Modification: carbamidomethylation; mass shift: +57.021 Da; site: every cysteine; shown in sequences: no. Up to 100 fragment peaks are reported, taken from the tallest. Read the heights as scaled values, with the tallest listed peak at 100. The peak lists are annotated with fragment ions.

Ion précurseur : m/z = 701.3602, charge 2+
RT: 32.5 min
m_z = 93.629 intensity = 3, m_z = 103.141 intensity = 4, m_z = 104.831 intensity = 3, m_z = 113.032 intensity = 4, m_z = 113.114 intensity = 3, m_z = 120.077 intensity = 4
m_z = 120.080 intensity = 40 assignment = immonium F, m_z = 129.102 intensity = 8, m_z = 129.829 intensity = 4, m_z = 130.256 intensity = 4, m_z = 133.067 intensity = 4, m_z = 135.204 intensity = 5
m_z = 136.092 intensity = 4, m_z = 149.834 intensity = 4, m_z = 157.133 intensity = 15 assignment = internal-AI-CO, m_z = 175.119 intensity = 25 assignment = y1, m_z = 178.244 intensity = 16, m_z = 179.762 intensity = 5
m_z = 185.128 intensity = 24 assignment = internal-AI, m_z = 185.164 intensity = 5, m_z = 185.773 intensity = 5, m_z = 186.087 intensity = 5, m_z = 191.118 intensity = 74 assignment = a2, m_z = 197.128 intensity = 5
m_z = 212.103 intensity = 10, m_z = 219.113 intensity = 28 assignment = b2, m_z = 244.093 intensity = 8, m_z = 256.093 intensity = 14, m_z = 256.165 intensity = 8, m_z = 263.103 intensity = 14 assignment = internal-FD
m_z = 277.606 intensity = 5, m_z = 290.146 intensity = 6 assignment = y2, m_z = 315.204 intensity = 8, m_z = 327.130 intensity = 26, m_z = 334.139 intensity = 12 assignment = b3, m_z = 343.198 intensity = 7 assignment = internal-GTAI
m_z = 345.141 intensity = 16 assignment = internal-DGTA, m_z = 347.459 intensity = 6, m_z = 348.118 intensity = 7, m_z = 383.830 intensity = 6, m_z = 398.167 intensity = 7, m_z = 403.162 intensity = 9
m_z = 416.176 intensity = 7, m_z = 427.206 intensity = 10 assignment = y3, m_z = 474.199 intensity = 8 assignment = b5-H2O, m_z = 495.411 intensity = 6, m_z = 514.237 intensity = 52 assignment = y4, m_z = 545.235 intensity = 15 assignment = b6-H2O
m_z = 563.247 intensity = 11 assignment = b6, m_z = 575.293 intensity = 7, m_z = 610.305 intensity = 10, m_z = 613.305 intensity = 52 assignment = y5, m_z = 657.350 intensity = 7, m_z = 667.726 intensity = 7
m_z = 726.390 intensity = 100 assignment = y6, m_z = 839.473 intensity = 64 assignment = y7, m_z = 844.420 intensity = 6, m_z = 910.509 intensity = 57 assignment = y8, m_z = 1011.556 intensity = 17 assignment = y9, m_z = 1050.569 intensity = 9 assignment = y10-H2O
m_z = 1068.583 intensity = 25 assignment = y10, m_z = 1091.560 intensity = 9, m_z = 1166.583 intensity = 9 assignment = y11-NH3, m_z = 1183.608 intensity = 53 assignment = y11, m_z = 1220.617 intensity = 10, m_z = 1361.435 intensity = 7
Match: AFDGTAIIVSHDR 0.99
Modifications: none | Chemical formula: C61H96N18O20 | Calculated monoisotopic mass: 1400.7048 Da | Stretches of unproven order: A1-F2

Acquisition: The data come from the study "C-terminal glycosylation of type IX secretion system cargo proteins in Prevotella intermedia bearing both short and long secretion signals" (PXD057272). Taxon: Prevotella intermedia ATCC 25611 = DSM 20706. Experimental condition: strain: ATCC 25611; medium: brain-heart infusion and tryptic soy broth with hemin, vitamin K and cysteine; time: 24 h growth. The digest was prepared with trypsin. The data come from Orbitrap Fusion Lumos.